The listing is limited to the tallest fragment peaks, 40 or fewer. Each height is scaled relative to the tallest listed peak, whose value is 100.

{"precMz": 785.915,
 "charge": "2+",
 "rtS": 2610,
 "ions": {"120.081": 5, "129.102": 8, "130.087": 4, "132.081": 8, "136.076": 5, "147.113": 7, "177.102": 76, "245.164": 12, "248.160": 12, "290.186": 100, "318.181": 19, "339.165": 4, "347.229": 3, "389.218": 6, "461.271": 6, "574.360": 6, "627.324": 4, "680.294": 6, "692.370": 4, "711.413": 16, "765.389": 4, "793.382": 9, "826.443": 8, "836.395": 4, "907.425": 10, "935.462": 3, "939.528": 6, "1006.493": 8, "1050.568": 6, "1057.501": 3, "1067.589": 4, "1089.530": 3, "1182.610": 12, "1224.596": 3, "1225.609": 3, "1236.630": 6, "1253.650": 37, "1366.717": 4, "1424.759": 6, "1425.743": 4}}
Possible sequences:
1. (cam)-FIADQLDHLNVTK [0.75]
2. another sequence or form [0.25]
Annotation:
  147.11 y1
  248.16 y2
  347.23 y3
  461.27 y4
  574.36 y5
  711.41 y6
  826.44 y7
  939.53 y8
  1067.59 y9
  1182.61 y10
  1253.65 y11
  627.32 y11^2
  1366.72 y12
  318.18 b2
  389.22 b3
  1224.60 b10
  129.10 y1-H2O
  130.09 y1-NH3
  1050.57 y9-NH3
  1236.63 y11-NH3
  177.10 a1
  290.19 a2
  120.08 F immonium
  1225.61 b10 13C

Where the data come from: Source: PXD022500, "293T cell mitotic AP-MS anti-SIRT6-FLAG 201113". Taxonomy: Homo sapiens. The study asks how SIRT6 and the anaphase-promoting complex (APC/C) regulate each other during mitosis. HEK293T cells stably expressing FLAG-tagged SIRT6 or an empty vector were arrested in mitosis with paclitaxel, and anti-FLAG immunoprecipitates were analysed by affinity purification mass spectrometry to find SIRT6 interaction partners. The proteins underwent trypsin digestion. The peptide ions were fragmented by HCD; the mass spectrometer was Q Exactive HF.